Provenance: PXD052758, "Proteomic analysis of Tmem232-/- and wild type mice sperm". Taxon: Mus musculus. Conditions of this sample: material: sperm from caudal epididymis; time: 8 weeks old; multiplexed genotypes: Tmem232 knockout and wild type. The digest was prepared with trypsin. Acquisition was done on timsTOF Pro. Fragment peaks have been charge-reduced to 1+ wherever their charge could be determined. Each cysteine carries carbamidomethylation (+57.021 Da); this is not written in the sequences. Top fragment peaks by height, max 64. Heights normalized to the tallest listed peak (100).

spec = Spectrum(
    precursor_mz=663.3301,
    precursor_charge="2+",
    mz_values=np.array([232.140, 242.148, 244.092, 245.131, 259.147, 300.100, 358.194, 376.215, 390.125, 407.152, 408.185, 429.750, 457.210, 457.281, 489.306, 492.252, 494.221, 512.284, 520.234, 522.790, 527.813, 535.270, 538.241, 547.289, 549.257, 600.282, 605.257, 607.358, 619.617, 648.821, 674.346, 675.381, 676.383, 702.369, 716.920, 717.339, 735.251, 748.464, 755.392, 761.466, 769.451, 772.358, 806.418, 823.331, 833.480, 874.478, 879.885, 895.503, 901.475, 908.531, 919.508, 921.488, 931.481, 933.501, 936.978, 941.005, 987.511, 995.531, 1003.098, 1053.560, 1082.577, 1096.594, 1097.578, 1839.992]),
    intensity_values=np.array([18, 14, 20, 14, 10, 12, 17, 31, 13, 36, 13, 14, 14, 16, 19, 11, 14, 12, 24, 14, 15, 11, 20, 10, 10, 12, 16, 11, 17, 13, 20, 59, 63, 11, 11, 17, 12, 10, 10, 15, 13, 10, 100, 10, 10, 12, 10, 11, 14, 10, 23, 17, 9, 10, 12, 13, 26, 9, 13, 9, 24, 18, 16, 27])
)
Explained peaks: 376.215 (y3 +TQK); 489.306 (y4 +L); 675.381 (y5 +W); 806.418 (y6 +M); 919.508 (y7 +L); 1082.577 (y8 +Y); 244.092 (b2 +DQ); 407.152 (b3 +Y); 520.234 (b4 +L); 390.125 (b3-NH3)
Best hit: DQYLMWLTQK
Match confidence: 99%
Elemental formula: C61H92N14O17S
Theoretical neutral mass: 1324.6486 Da
Mass error: -2.2 ppm
Precursor neutral mass: 1324.646 Da
Order not fixed by the main ion series: D1-Q2, T8-K10